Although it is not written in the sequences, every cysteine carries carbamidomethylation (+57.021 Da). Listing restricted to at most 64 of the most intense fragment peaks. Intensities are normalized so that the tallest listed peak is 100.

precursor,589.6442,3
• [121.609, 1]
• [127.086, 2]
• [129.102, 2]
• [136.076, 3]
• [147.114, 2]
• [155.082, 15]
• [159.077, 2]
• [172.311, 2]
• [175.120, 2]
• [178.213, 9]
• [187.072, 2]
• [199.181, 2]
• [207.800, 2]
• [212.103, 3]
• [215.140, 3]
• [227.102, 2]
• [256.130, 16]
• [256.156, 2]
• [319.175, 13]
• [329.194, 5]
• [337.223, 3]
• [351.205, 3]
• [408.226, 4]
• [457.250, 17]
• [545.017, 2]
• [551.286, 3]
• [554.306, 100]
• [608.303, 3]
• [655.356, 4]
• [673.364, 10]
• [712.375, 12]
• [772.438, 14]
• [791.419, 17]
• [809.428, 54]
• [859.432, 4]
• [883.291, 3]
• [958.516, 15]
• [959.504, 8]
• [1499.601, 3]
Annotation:
- 175.120: y1+
- 329.194: y3+
- 457.250: y5+
- 554.306: y6+
- 655.356: y7+
- 712.375: y8+
- 809.428: y9+
- 187.072: b2+
- 551.286: b6+
- 608.303: b7+
- 859.432: b10+
- 319.175: y7-H2O++
- 791.419: y9-H2O+
- 159.077: a2+
- 256.130: a3+
- 127.086: PG-CO internal
- 155.082: PG internal
- 227.102: EP internal
- 351.205: PPGV internal
- 408.226: PGVPG internal
Assignment: GEPGPIGPPGVPGTPGAPGR
ID confidence: near certain
PTMs: none | Chemical formula: C78H123N23O24 | Calculated monoisotopic mass: 1765.9111 Da | Error: -0.2 ppm | Intensity explained: 76% | Backbone bonds with an ion: 11 of 19 | Species: Trichoplusia ni | Observed mass: 1765.911 Da

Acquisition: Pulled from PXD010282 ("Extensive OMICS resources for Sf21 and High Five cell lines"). The study's record names Spodoptera frugiperda and Trichoplusia ni. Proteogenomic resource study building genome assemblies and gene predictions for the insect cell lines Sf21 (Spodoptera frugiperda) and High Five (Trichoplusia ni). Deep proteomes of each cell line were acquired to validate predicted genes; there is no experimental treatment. For digestion, trypsin was used. These are deconvoluted peaks, so an ion of higher charge, the precursor included, can appear at its 1+ m/z.